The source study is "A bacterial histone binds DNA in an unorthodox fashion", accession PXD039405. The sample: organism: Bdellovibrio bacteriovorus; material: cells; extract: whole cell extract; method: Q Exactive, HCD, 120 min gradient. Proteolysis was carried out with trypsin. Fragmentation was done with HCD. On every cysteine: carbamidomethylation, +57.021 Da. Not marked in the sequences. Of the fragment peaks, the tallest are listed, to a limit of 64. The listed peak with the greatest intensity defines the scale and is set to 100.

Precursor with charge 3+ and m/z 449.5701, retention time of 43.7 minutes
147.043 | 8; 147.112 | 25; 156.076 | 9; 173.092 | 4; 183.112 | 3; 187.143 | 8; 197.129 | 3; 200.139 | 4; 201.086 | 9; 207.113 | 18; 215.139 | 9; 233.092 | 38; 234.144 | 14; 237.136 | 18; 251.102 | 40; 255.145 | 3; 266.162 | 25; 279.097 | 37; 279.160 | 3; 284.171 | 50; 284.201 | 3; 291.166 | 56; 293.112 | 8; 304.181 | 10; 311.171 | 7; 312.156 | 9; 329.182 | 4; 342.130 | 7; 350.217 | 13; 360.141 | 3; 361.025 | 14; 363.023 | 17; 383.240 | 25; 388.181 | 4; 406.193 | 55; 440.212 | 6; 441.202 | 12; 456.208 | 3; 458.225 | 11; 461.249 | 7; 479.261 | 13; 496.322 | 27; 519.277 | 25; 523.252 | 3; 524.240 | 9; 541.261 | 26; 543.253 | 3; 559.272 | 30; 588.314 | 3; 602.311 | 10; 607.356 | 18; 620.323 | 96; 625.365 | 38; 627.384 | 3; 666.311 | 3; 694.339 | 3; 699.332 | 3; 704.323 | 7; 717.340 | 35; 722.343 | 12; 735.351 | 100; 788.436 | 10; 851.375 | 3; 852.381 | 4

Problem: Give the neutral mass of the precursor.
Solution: The expression (m/z − 1.00728) × 3 evaluates to 1345.688 Da.

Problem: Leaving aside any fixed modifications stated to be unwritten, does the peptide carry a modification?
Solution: No.

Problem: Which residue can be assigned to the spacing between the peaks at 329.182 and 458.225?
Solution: Gap 129.043: glutamate (E), residue mass 129.043.

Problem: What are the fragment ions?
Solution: 147.112: y1 +K, 284.171: y2 +H, 383.240: y3 +V, 496.322: y4 +L, 625.365: y5 +E, 788.436: y6 +Y, 200.139: b2 +KA, 329.182: b3 +E, 458.225: b4 +E, 559.272: b5 +T, 722.343: b6 +Y, 851.375: b7 +E, 266.162: y2-H2O, 607.356: y5-H2O, 304.181: y5-H2O^2+, 183.112: b2-NH3, 311.171: b3-H2O, 312.156: b3-NH3, 440.212: b4-H2O, 441.202: b4-NH3, 541.261: b5-H2O, 704.323: b6-H2O, 694.339: a6, 342.130: EET-H2O internal, 350.217: LVH internal, 360.141: EET internal, 479.261: ELVH internal, 852.381: b7 isotope

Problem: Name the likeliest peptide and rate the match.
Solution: KAEETYELVHK (confidence 99%)

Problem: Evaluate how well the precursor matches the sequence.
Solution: The error is +0.5 ppm, given a calculated m/z of 449.5699.

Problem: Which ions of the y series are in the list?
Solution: y1, y2, y3, y4, y5 and y6.

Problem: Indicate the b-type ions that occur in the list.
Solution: b2, b3, b4, b5, b6 and b7.

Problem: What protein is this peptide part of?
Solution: Organic solvent ABC transporter substrate-binding protein (B9G79_00645, A0A1Z3N3Y3, Bdellovibrio bacteriovorus), residues 221 to 231.